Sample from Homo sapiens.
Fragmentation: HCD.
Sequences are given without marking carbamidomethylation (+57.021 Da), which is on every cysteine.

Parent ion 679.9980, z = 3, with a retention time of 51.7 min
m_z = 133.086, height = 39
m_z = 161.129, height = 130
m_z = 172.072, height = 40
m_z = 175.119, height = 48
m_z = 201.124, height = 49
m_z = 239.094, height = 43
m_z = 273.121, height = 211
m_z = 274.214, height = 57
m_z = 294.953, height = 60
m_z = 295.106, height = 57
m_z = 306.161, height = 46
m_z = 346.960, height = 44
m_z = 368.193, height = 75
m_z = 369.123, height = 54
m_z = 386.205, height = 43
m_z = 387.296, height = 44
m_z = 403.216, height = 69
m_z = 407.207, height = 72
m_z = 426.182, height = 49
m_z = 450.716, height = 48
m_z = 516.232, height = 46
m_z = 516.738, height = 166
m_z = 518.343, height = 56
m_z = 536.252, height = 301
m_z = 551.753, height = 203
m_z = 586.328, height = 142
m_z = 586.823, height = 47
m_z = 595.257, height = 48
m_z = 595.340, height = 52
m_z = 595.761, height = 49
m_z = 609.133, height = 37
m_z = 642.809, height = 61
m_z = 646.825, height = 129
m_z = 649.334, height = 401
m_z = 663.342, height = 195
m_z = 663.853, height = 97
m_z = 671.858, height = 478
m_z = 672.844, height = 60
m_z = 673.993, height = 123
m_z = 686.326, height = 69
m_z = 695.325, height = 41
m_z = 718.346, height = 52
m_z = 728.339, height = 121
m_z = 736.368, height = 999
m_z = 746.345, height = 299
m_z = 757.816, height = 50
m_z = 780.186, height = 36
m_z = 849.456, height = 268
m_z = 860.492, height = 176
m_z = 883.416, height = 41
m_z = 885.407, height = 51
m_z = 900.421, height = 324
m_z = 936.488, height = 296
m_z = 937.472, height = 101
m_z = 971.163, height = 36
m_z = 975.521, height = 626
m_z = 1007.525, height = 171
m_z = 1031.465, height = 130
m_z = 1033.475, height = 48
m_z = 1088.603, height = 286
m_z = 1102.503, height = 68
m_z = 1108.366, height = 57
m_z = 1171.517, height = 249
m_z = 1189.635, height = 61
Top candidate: FPQQSGTPGMASLSLETMR
Match probability: 0.98
Mods: none; Chemical formula: C86H140N24O29S2; Monoisotopic mass: 2036.9659 Da; Mass error: +3.1 ppm; Explained intensity: 51%; Species: Homo sapiens
Matched peaks:
* 175.119 = y1
* 306.161 = y2
* 407.207 = y3
* 536.252 = y4
* 649.334 = y5
* 736.368 = y6
* 849.456 = y7
* 936.488 = y8
* 1007.525 = y9
* 646.825 = y12++
* 746.345 = b7
* 900.421 = b9
* 1031.465 = b10
* 1102.503 = b11
* 718.346 = y6-H2O
* 728.339 = b7-H2O
* 1171.517 = b12-H2O
* 673.993 = p-H2O+++
* 201.124 = internal SL
* 273.121 = internal QSG